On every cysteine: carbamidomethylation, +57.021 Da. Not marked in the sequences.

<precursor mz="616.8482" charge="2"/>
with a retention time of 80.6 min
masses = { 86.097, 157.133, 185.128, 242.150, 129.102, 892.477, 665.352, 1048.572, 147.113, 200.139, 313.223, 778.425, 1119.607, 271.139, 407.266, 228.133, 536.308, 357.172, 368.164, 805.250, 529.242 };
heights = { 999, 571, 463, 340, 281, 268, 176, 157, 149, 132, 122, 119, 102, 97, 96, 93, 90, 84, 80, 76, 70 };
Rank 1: IAGVNLEEFLK
Confidence: 99%
Mods: none; Theoretical neutral mass: 1231.6812 Da; Error: +0.5 ppm; Matched intensity: 91%; Cleavages seen: 9 of 10; Protein match: L-lactate dehydrogenase (ldh, Q04K99); Protein positions: 194-204; Organism: Streptococcus pneumoniae; Neutral mass: 1231.682 Da; Termini: one end was not made by the enzyme; Order not shown by the fragments: F9-L10
Fragment ions:
86.097,L/I immonium
157.133,a_2
185.128,b_2
242.150,b_3
129.102,y_1-H2O
892.477,y_7
665.352,y_5
1048.572,y_9
147.113,y_1
200.139,internal NL-CO
778.425,y_6
1119.607,y_10
271.139,internal GVN
407.266,y_3
228.133,internal NL
536.308,y_4

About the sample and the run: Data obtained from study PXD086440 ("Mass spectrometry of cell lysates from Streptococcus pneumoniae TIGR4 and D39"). Species in the dataset: Streptococcus pneumoniae TIGR4 and Streptococcus pneumoniae D39. Proteolysis: trypsin. Instrument used: Q Exactive HF.